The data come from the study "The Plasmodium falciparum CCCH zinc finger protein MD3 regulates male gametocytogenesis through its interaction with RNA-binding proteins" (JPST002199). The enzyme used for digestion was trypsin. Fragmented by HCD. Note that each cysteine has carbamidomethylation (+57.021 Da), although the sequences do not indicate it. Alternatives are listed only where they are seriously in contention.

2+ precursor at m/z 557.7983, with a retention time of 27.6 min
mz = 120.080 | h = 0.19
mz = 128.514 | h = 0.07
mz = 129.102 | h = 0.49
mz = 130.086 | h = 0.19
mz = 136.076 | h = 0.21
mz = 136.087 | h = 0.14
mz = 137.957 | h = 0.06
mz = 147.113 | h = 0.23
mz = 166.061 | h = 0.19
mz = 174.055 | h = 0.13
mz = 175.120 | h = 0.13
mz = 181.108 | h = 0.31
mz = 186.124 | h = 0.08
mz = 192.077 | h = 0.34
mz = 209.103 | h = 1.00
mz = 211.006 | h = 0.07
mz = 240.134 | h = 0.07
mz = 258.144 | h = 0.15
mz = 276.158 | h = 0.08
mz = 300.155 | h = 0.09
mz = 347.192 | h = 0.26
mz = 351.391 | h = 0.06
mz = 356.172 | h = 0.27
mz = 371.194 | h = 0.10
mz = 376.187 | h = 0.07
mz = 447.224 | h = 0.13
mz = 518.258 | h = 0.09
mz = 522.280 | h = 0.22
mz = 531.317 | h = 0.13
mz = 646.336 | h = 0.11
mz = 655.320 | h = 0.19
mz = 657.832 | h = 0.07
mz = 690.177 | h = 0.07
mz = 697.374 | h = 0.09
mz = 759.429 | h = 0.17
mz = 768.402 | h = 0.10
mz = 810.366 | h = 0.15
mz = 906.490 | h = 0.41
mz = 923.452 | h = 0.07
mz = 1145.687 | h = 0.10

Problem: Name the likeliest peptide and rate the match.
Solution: AHFLDAIAEK
Estimated probability: 0.99

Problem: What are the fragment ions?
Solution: b2+ 209.103; y1-H2O+ 129.102; y8+ 906.490; a2+ 181.108; b3+ 356.172; y3+ 347.192; y1+ 147.113; y9++ 522.280; imm(F) 120.080; b6+ 655.320; y1-NH3+ 130.086; y7+ 759.429; y2-H2O+ 258.144; y5+ 531.317; FLDA internal 447.224; y6+ 646.336; b7+ 768.402; DAIA internal 371.194; LDA internal 300.155; y2+ 276.158; FLD internal 376.187

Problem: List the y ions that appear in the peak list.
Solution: y1, y2, y3, y5, y6, y7, y8 and y9.